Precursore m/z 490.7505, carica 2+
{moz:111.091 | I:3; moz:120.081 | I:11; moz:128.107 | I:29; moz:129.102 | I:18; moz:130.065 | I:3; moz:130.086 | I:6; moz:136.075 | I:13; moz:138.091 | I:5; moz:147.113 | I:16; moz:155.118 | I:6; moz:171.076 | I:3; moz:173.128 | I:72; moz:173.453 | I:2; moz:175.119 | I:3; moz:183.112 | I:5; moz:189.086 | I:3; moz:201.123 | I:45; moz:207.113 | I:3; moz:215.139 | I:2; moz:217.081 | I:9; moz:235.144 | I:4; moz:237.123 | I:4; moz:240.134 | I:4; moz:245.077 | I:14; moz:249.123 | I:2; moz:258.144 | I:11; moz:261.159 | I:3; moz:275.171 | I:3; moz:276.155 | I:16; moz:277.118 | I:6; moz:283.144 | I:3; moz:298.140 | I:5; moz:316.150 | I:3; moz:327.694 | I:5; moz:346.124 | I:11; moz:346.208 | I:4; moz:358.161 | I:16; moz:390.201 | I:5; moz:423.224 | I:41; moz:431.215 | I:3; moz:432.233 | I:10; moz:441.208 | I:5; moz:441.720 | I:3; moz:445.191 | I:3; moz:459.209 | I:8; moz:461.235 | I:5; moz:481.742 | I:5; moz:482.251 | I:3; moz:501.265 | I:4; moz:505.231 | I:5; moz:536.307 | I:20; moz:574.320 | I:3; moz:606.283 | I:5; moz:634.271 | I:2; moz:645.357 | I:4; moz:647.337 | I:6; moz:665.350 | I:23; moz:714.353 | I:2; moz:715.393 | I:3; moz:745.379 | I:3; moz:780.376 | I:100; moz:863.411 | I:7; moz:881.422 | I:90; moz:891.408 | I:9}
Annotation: y1 (147.113), y2 (276.155), y3 (423.224), y4 (536.307), y5 (665.350), y6 (780.376), y7 (881.422), b2 (201.123), b3 (316.150), b4 (445.191), y1-H2O (129.102), y1-NH3 (130.086), y2-H2O (258.144), y5-H2O (647.337), y7-H2O (863.411), b2-H2O (183.112), b3-H2O (298.140), a2 (173.128), p-H2O 2+ (481.742), int. TD-CO (189.086), int. TD (217.081), int. DE (245.077), int. FE-CO (249.123), int. IF (261.159), int. FE (277.118), int. TDE (346.124), int. DEI (358.161), int. EIF (390.201), int. TDEI (459.209), int. DEIF (505.231), F immonium (120.081)
Putative IDs:
#1 VTDEIFEK - secure, 99%
Mods: none | Elemental formula: C44H69N9O16 | Source protein: Anaerobic sulfite reductase subunit AsrB (asrB, A0ABV1DC31) | Protein positions: 71-78 | Precursor neutral mass: 979.486 Da | Order taken from the database: none

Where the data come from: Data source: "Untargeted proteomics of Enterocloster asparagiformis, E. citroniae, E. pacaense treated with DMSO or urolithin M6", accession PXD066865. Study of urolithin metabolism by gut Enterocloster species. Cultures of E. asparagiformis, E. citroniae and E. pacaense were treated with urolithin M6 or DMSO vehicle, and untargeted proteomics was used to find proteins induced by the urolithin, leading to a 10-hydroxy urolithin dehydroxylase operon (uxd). The sample: material: cell lysate; treatment: vehicle (DMSO); time: 4 h. Enzyme used for proteolysis: trypsin. The peptides were measured on Orbitrap Fusion.